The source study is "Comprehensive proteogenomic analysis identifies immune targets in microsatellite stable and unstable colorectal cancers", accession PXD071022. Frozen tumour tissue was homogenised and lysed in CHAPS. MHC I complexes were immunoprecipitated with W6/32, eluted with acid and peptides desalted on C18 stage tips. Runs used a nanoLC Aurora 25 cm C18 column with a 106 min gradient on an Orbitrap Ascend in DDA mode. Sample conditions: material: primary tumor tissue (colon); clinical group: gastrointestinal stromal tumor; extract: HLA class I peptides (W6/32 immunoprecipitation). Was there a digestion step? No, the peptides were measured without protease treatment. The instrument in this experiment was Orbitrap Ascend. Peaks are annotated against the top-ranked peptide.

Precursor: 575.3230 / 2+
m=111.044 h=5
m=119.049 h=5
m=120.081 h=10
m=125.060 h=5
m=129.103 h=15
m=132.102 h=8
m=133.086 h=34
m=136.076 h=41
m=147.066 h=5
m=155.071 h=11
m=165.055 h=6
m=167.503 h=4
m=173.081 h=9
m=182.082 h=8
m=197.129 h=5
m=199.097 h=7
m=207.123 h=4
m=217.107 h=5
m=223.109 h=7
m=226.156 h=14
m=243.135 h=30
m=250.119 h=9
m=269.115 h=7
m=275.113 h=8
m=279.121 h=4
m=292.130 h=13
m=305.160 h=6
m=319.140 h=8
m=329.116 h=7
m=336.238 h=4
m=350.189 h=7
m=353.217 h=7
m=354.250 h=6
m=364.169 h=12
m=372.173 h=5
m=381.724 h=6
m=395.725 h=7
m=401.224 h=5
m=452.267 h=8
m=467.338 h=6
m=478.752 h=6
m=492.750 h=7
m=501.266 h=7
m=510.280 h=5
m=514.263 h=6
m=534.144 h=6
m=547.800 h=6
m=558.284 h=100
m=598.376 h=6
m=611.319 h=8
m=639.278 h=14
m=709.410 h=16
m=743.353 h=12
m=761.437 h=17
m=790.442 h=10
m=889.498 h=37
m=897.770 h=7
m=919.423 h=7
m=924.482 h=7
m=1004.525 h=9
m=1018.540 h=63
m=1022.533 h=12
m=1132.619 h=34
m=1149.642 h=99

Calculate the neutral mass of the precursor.
Taking the proton mass 1.00728 off the m/z and then multiplying by 2 gives 1148.631 Da.

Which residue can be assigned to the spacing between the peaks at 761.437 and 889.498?
The residue matching the gap of 128.061 is glutamine (Q), residue mass 128.059.

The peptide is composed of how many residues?
Residue count: 9.

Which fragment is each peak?
132.10 = y1 +L; 924.48 = y7; 226.16 = b2 +KP; 354.25 = b3 +K; 467.34 = b4 +L; 598.38 = b5 +M; 761.44 = b6 +Y; 889.50 = b7 +Q; 1018.54 = b8 +E; 243.14 = y2-H2O; 372.17 = y3-NH3; 336.24 = b3-H2O; 1149.64 = precursor; 136.08 = immonium Y

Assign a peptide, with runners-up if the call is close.
- KPKLMYQEL	high

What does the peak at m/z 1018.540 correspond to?
m/z 1018.540 is assigned as b8, that is, the first 8 residues (KPKLMYQE), charge 1+.

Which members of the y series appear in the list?
y1 and y7.

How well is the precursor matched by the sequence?
Calculation gives m/z 575.3205, hence an error of +4.4 ppm.